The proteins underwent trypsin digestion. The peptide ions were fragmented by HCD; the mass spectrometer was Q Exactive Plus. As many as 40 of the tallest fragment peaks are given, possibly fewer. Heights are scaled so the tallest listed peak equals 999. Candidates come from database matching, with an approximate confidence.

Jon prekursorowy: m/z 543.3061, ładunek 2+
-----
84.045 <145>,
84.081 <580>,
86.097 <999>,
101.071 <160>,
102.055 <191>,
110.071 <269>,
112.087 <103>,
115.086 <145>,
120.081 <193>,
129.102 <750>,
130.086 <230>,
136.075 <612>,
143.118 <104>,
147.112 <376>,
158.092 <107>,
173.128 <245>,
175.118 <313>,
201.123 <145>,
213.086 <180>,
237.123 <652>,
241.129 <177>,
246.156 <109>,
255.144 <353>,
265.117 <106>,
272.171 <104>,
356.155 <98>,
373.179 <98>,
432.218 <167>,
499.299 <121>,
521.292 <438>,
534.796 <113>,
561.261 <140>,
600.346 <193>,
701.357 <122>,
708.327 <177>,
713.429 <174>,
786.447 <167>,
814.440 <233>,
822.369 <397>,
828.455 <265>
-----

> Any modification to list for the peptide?
No, none.

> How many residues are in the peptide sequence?
It has 10 residues.

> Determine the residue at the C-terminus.
R, that is, arginine.

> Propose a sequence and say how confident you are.
#1 TRDITGGLPR: confident, 99%

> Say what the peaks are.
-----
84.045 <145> [unknown],
84.081 <580> [unknown],
86.097 <999> [immonium L/I],
101.071 <160> [unknown],
102.055 <191> [unknown],
110.071 <269> [unknown],
112.087 <103> [immonium R-NH3],
115.086 <145> [unknown],
120.081 <193> [unknown],
129.102 <750> [unknown],
130.086 <230> [unknown],
136.075 <612> [unknown],
143.118 <104> [unknown],
147.112 <376> [unknown],
158.092 <107> [y1-NH3],
173.128 <245> [unknown],
175.118 <313> [y1],
201.123 <145> [unknown],
213.086 <180> [unknown],
237.123 <652> [unknown],
241.129 <177> [b2-NH3],
246.156 <109> [unknown],
255.144 <353> [y2-NH3],
265.117 <106> [unknown],
272.171 <104> [y2],
356.155 <98> [b3-NH3],
373.179 <98> [b3],
432.218 <167> [unknown],
499.299 <121> [y5],
521.292 <438> [unknown],
534.796 <113> [p-NH3(2+)],
561.261 <140> [unknown],
600.346 <193> [y6],
701.357 <122> [b7],
708.327 <177> [unknown],
713.429 <174> [y7],
786.447 <167> [a8],
814.440 <233> [b8],
822.369 <397> [unknown],
828.455 <265> [y8]
-----